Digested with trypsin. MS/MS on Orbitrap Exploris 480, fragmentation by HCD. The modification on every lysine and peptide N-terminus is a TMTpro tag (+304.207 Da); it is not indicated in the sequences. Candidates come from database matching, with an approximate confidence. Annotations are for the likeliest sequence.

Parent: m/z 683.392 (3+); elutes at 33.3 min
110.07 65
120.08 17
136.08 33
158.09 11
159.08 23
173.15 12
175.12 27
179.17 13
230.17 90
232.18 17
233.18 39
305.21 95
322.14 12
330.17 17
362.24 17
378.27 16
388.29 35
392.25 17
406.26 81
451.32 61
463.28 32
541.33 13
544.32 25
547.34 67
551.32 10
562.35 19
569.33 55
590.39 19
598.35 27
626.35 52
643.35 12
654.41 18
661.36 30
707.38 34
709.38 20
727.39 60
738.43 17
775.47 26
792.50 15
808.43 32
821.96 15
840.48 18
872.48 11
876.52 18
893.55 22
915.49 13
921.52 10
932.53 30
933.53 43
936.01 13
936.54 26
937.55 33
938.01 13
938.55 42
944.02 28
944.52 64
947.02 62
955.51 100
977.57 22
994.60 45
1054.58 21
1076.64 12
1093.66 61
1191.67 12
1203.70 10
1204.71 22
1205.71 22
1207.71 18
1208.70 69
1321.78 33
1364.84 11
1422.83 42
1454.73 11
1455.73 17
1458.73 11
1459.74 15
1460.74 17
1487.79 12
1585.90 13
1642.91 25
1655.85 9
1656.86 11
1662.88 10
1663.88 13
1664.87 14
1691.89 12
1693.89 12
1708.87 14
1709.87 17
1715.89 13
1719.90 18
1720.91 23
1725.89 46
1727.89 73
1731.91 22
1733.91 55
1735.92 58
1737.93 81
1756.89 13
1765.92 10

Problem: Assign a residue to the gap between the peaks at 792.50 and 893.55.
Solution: The interval measures 101.05 and matches threonine (T), residue mass 101.05.

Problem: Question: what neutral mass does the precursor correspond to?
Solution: From (m/z − 1.00728) × 3 we get 2047.154 Da.

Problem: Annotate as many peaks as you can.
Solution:
mz,ion
451.32,y1 +K
792.50,y4 +GQR
893.55,y5 +T
994.60,y6 +T
1093.66,y7 +V
547.34,y7++
1208.70,y8 +D
1321.78,y9 +L
1422.83,y10 +T
1585.90,y11 +Y
1642.91,y12 +G
821.96,y12++
406.26,b1 +T
463.28,b2 +G
626.35,b3 +Y
727.39,b4 +T
840.48,b5 +L
955.51,b6 +D
1054.58,b7 +V
590.39,y2-NH3
775.47,y4-NH3
876.52,y5-NH3
977.57,y6-NH3
1076.64,y7-NH3
1191.67,y8-NH3
709.38,b4-H2O
378.27,a1
598.35,a3
322.14,int(GYT)
330.17,int(TLD)
136.08,imm(Y)
305.21,intact tag

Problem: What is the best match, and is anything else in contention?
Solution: TGYTLDVTTGQRK
Est. probability: 0.99
Not ruled out: nothing close